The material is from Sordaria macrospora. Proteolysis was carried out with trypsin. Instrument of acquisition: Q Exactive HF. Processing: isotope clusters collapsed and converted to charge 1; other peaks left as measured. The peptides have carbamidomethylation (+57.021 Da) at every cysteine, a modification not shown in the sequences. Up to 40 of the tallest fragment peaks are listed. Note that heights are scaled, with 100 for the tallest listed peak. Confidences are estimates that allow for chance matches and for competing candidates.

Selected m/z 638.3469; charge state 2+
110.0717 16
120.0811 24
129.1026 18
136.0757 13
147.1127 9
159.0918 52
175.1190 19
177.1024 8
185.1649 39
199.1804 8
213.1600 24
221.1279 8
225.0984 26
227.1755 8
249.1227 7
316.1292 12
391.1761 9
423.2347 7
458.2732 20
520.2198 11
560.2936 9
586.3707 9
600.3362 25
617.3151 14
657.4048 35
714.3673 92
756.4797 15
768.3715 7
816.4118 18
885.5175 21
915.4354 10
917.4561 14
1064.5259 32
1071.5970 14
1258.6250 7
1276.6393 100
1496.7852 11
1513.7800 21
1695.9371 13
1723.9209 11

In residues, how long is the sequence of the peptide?
Residue count: 11.

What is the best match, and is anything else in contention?
GFWEVAKPSVR
Estimated confidence: 0.99

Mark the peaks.
  120.0811 immonium F
  159.0918 immonium W
  175.1190 y1+
  177.1024 a2+
  391.1761 b3+
  458.2732 y4+
  520.2198 b4+
  586.3707 y5+
  657.4048 y6+
  756.4797 y7+
  885.5175 y8+
  1071.5970 y9+

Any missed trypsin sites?
No missed cleavages.

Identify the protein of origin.
Peptide transporter PTR2 (SMACR_07567, A0A8S8ZVS7), residues 329 to 339.

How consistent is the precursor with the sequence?
m/z calculated: 638.3459. Resulting error: +1.6 ppm.